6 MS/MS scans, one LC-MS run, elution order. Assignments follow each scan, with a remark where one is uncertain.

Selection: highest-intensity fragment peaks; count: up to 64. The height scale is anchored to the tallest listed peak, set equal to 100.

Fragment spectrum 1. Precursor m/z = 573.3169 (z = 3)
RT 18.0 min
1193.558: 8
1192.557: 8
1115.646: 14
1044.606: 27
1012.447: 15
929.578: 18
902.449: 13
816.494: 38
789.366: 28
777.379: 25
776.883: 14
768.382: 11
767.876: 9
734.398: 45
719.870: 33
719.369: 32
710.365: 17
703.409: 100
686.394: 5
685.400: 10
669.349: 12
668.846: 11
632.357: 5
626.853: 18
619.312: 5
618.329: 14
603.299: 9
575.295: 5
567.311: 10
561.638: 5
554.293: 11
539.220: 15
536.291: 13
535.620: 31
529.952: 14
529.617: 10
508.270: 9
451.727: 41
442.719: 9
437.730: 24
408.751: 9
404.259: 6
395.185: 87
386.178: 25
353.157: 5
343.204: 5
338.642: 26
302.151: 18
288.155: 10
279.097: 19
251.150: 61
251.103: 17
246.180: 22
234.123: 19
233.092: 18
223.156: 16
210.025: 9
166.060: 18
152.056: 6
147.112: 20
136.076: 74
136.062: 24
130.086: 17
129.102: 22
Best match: LHSQHADLLEGIRTK
Confidence in the match: firm, 99%
Other contenders: -
Ion assignments: y1-H2O (129.102) | y1-NH3 (130.086) | y1 (147.112) | a2 (223.156) | b2 (251.150) | b5^2 (302.151) | y6-H2O^2 (343.204) | int HSQ (353.157) | b7-H2O^2 (386.178) | b7^2 (395.185) | y3 (404.259) | y7^2 (408.751) | b8-H2O^2 (442.719) | b8^2 (451.727) | b9^2 (508.270) | y14^3 (535.620) | precursor-H2O^3 (567.311) | b5 (603.299) | y11^2 (626.853) | y6-H2O (685.400) | y6 (703.409) | y13^2 (734.398) | b7 (789.366) | y7 (816.494) | b8 (902.449) | y8 (929.578) | y9 (1044.606) | y10 (1115.646)

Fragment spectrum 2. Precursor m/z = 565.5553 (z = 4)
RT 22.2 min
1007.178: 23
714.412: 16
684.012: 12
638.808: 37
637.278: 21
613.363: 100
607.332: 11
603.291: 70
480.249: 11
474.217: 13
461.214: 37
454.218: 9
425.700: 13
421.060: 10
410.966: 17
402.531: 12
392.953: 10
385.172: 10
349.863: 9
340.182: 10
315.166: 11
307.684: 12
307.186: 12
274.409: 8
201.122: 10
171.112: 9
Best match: HHQAYVNALNGAVAVTPALQGK
Confidence in the match: good, 90%
Other contenders: -
Ion assignments: int AV (171.112) | int VT (201.122) | y6^2 (307.186) | y3-NH3 (315.166) | b3-H2O (385.172) | b11^3 (402.531) | b7^2 (425.700) | b8^2 (461.214) | b4 (474.217) | b11^2 (603.291) | y6 (613.363) | b5 (637.278) | b12^2 (638.808) | y7 (714.412)

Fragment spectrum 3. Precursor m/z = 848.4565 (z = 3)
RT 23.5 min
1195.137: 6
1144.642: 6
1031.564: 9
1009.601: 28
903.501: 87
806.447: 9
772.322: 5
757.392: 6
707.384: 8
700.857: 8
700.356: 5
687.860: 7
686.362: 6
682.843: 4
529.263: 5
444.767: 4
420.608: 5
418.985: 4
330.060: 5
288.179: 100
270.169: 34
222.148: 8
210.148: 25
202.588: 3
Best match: FAAHGLKPAGTQGYLQPVSFAVQR
Confidence in the match: tentative, 60%
Other contenders: none of these [tentative, 40%]
Ion assignments: b14^2 (700.356) | b14^2 iso1 (700.857) | y6 (707.384) | y7 (806.447) | y8 (903.501) | y9 (1031.564) | y10 (1144.642)

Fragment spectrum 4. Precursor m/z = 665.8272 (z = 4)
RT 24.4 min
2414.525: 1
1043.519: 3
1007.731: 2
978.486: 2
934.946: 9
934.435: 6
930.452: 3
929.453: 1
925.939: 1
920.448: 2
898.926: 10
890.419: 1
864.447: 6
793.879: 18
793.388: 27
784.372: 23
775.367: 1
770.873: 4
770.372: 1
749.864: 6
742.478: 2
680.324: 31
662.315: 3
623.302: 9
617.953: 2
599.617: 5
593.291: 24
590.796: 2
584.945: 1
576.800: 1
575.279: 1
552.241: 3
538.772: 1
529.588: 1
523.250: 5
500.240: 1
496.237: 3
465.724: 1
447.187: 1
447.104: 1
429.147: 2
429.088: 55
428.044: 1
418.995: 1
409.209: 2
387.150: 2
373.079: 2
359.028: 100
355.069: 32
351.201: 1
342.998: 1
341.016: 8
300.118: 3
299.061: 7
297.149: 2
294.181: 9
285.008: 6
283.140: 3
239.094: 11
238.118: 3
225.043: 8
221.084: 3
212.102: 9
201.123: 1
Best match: LGEHDGLAHLHFGGGSPNALSPSDFK
Confidence in the match: firm, 99%
Other contenders: -
Ion assignments: int PNA (283.140) | y2 (294.181) | y5^2 (297.149) | int PSD (300.118) | int SPSD (387.150) | y3 (409.209) | int PSDF (447.187) | b9^2 (465.724) | y4 (496.237) | b15^3 (500.240) | b5 (552.241) | y5-H2O (575.279) | b11^2 (590.796) | y5 (593.291) | b18^3 (599.617) | b19^3 (623.302) | y6-H2O (662.315) | y6 (680.324) | b15^2 (749.864) | b8-H2O (775.367) | b16-H2O^2 (784.372) | b8 (793.388) | y8 (864.447) | b18-NH3^2 (890.419) | b18^2 (898.926) | b19-NH3^2 (925.939) | b9 (930.452) | b19^2 (934.435) | y9 (978.486) | b10 (1043.519)

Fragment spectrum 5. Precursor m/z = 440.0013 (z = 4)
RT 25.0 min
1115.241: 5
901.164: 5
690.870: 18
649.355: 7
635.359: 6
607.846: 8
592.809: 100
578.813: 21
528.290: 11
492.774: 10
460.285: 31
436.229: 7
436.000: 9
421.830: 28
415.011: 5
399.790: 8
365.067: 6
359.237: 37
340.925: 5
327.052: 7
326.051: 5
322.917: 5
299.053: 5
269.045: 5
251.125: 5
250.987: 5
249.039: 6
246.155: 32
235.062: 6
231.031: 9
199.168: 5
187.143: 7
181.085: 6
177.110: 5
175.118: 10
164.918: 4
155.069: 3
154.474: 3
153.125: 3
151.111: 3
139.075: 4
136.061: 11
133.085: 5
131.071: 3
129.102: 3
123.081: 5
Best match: AARFPGDRLAELTLAR
Confidence in the match: firm, 99%
Other contenders: -
Ion assignments: y1 (175.118) | y2 (246.155) | y3 (359.237) | b8^2 (436.229) | y4 (460.285) | b9^2 (492.774) | b10^2 (528.290) | b11^2 (592.809) | y11^2 (607.846) | b12^2 (649.355) | b13-H2O^2 (690.870)

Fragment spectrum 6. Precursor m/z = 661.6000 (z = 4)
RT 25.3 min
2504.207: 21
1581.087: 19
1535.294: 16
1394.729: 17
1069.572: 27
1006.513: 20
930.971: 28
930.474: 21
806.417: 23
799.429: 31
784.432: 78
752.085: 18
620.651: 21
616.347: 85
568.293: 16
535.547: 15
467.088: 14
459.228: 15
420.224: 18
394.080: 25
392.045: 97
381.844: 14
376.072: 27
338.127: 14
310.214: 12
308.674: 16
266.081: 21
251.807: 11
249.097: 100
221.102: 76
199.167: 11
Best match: (-17.03)-QHPILHIDNTATHLGLDPAPVMAAK
Confidence in the match: good, 90%
Other contenders: -
Ion assignments: a2 (221.102) | b2 (249.097) | y6^2 (308.674) | y4 (420.224) | b4 (459.228) | y6 (616.347) | b17^3 (620.651) | y8 (784.432) | b17^2 (930.474) | b17^2 iso1 (930.971) | y11 (1069.572)

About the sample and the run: The sample was taken from Caulobacter vibrioides NA1000. The sample: strain: NA1000; material: cells; genotype: wild type; time: exponential phase; medium: PYE; extract: SCX fraction, IMAC phosphopeptide enrichment. The protein sample was treated with trypsin for digestion. Fragment spectra were generated by HCD and measured on Q Exactive.